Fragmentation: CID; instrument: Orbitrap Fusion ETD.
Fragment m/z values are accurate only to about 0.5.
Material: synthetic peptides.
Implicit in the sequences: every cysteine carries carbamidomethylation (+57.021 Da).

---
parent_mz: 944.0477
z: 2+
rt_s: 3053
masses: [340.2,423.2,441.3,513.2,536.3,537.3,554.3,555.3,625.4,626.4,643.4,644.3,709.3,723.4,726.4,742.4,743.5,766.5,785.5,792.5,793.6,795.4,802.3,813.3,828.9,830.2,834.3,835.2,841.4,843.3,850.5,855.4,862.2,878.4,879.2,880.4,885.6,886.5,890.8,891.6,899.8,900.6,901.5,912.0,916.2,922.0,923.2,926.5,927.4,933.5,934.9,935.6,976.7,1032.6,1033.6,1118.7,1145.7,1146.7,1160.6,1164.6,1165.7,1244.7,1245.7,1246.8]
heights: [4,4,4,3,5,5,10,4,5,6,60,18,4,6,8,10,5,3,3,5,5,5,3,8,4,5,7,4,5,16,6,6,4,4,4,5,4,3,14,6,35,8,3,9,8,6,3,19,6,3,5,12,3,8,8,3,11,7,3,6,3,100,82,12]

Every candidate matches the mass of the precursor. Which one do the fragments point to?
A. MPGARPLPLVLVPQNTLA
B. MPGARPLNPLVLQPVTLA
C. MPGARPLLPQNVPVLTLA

A
Matched b and y ion counts: 16 for A, 12 for B and 10 for C.

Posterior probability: 0.99
Peak assignments: [(513.2, "b(5)"), (625.4, "y(6)-H2O"), (626.4, "y(6)-NH3"), (643.4, "y(6)"), (644.3, "y(6) iso1"), (723.4, "b(7)"), (742.4, "y(7)"), (743.5, "y(7) iso1"), (843.3, "b(16)++"), (855.4, "y(8)"), (899.8, "b(17)++"), (933.5, "b(9)"), (1032.6, "b(10)"), (1145.7, "b(11)"), (1244.7, "b(12)"), (1245.7, "b(12) iso1")]